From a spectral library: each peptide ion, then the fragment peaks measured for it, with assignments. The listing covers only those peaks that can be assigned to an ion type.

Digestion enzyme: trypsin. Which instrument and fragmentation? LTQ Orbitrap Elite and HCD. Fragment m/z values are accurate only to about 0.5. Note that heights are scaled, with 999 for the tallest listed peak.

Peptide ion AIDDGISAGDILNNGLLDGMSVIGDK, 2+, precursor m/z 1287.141
157.06 420 a2
319.10 936 y3
432.21 828 y4
444.13 483 a5
472.17 999 b5
557.21 357 a6
585.21 472 b6
618.36 776 y6
789.29 249 y8-NH3
806.30 977 y8
807.39 321 y8 iso1
915.24 438 b10
921.41 571 y9
1010.48 451 b11-H2O
1034.55 458 y10
1035.43 284 y10 iso1
1137.58 302 y23++
1318.62 254 y13
1319.56 260 y13 iso1
1432.87 550 y14
1433.76 215 y14 iso1
1830.87 360 y18
1831.98 350 y18 iso1
Chance of being right: 99%

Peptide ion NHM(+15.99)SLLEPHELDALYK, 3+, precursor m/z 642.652
252.15 377 b2
310.20 158 y2
399.14 98 b3
538.42 116 b9++
543.50 999 y9++
604.79 416 y15+++
664.50 111 y11++
722.45 136 y6
752.55 367 b13++
764.46 106 y13++
809.16 131 b14++
837.90 145 y14++
841.46 233 b7
842.41 132 b7 iso1
851.53 296 y7
852.53 154 y7 iso1
1085.74 242 y9
1086.70 123 y9 iso1
Chance of being right: 99%

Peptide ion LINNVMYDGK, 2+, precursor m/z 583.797
129.09 173 y1-H2O
136.07 235 Y immonium
146.99 99 y1
199.22 948 a2
204.15 191 y2
227.15 222 b2
319.11 222 y3
482.07 322 y4
537.30 118 b5-NH3
613.27 529 y5
614.38 78 y5 iso1
712.29 112 y6
826.36 101 y7
923.42 204 y8-NH3
940.48 999 y8
941.54 342 y8 iso1
1053.58 179 y9
1054.48 107 y9 iso1
Chance of being right: 99%

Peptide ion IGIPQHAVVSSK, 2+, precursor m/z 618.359
143.10 29 a2
147.09 57 y1
171.09 48 b2
284.19 42 b3
321.12 53 y3
476.90 999 y9++
533.40 160 y10++
561.78 89 y11++
590.36 51 y6
727.38 156 y7
728.41 45 y7 iso1
855.49 35 y8
952.57 453 y9
953.52 140 y9 iso1
Chance of being right: 99%